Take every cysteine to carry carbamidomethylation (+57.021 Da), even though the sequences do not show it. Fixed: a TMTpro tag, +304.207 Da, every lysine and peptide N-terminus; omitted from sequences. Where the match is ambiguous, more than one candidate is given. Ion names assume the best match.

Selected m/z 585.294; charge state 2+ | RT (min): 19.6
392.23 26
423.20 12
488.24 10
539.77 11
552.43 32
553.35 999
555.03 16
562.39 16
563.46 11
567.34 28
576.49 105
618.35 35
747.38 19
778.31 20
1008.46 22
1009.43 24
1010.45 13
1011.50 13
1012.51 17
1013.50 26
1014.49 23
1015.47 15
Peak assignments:
y3+ 423.20
y4+ 552.43
b1+ 392.23
b3+ 618.35
b4+ 747.38
precursor-H2O++ 576.49
Ranked matches: {"SPEEM[+15.9949]TR": 0.90}
Mods: oxidation on M5
Theoretical neutral mass: 1168.5719 Da
Cleavages seen: 3 of 6
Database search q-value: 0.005
Order taken from the database: P2-E3, M5-R7

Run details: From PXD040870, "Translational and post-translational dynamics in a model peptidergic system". Origin (species): Rattus norvegicus. Sample details: strain: Sprague Dawley; material: supraoptic nucleus (neuronal cell bodies); group: treatments mixed within TMT plex: control and 48 h water deprivation; fraction: 13. Enzymatic digestion was performed using trypsin. The peptide ions were fragmented by CID; the mass spectrometer was Orbitrap Fusion Lumos. Fragment tolerance: 0.5 m/z.